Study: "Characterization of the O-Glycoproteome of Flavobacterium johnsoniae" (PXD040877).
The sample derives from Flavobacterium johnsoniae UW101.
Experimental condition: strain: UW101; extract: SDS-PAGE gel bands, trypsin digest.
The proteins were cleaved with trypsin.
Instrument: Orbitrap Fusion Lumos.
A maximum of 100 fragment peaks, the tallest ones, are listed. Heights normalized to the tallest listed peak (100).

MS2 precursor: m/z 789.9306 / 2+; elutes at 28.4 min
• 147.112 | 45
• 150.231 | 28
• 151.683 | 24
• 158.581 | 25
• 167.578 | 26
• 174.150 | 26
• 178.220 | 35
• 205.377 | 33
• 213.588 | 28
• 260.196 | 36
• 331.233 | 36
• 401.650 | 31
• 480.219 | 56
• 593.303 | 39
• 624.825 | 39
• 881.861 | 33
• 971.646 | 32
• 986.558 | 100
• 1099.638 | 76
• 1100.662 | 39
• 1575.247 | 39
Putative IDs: {"VNEHLNTLQQAAIK": 0.90}
Elemental formula: C68H115N21O22 | Theoretical neutral mass: 1577.8526 Da | Cleavages seen: 5 of 13 | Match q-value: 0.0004 | Taxon: Flavobacterium johnsoniae | Observed mass: 1577.847 Da | Residues whose order the peaks leave open: V1-H4, N6-A11
Peak identities: 147.112 -> y1, 260.196 -> y2, 331.233 -> y3, 480.219 -> b4, 593.303 -> b5, 624.825 -> b11++, 986.558 -> y9, 1099.638 -> y10